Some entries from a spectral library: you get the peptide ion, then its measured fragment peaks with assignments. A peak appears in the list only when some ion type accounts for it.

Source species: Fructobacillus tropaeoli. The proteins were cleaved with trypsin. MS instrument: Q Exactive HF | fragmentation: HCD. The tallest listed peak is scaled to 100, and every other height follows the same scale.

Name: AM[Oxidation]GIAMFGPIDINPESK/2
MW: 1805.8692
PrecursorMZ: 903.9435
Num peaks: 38
70.066 25 immonium P
84.045 11 immonium E-18
84.081 10 immonium K-17
86.097 58 immonium L/I
87.056 8 immonium N
104.053 7 immonium M
120.081 12 immonium F
129.102 16 y1-18
130.087 7 y1-17
143.118 10 internal-GI-28
147.113 14 y1
155.081 13 b2-64
171.112 8 internal-GI
203.084 8 internal-AM
205.064 11 internal-M[Oxidation]G
212.103 12 b3-64
216.134 7 y2-18
219.080 95 b2
227.100 6 internal-PE
234.144 37 y2
242.150 24 internal-GIA
276.101 100 b3
314.135 8 internal-PES
318.148 20 internal-M[Oxidation]GI
341.143 6 internal-NPE
361.190 93 a4
363.191 6 y3
383.191 11 internal-GPID
389.184 30 b4
396.225 18 b5-64
442.226 6 y4-18
460.238 85 y4
527.265 12 b6-64
557.264 7 y5-17
563.270 13 a6
574.284 37 y5
591.269 7 b6
687.360 9 y6
Confidence in the match: 0.95

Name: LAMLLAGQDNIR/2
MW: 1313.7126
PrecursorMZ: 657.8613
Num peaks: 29
84.045 4 immonium Q-17
86.097 100 immonium L/I
87.056 3 immonium N
101.071 7 immonium Q
104.053 77 immonium M
157.133 23 a2
158.092 3 y1-17
175.090 3 internal-AM-28
175.119 20 y1
185.128 67 b2
199.180 10 internal-LL-28
203.084 12 internal-AM
217.136 26 internal-ML-28
227.175 13 internal-LL
242.150 3 internal-LAG
245.131 24 internal-ML
288.202 3 y2
298.213 14 internal-LLA
316.168 76 b3
358.214 13 internal-MLL
384.231 9 y3-18
401.257 16 a4
402.245 23 y3
429.252 26 b4
517.270 6 y4
645.331 4 y5
702.351 36 y6
773.388 30 y7
886.471 8 y8
Confidence in the match: 0.99